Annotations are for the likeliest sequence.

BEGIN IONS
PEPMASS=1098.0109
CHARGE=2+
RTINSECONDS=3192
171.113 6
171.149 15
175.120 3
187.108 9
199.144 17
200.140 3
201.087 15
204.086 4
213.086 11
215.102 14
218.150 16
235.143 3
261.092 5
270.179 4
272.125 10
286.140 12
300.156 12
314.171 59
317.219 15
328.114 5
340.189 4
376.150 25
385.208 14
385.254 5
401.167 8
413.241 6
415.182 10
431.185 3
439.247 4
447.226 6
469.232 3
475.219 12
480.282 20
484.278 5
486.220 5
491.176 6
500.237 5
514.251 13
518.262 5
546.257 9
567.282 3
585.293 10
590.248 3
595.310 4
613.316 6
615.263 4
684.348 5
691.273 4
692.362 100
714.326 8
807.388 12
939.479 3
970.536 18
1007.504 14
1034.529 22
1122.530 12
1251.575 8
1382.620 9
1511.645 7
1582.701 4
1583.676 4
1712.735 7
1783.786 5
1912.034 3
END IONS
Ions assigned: 218.150 [y2], 317.219 [y3], 480.282 [y4], 595.310 [y5], 692.362 [y6], 807.388 [y7], 1007.504 [y9], 1122.530 [y10], 1251.575 [y11], 1382.620 [y12], 1511.645 [y13], 1582.701 [y14], 199.144 [b2], 314.171 [b3], 413.241 [b4], 484.278 [b5], 613.316 [b6], 684.348 [b7], 200.140 [y2-H2O], 1583.676 [b15-NH3], 171.149 [a2], 171.113 [internal VA], 187.108 [internal VD-CO], 201.087 [internal AE], 213.086 [internal DP], 215.102 [internal VD], 261.092 [internal EM], 272.125 [internal AEA], 286.140 [internal DVA], 300.156 [internal VAE], 328.114 [internal DPD], 376.150 [internal PDY], 385.208 [internal VDVA], 401.167 [internal AEAE], 415.182 [internal DVAE], 475.219 [internal PDYV], 491.176 [internal DPDY], 546.257 [internal PDYVA]
First choice: VVDVAEAEMEN(deam)SLDPDYVAK
Confidence in the match: 99%
Theoretical neutral mass: 2193.9987 Da
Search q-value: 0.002
Neutral mass: 2194.007 Da
Order not shown by the fragments: S12-L13, A19-K20

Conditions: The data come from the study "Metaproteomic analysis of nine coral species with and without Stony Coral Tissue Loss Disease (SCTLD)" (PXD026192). Recorded for this sample: organism: Pseudodiploria clivosa; material: coral nubbin (tissue with skeleton). Enzymatic digestion was performed using trypsin. The mass spectrometer was Orbitrap Fusion Lumos.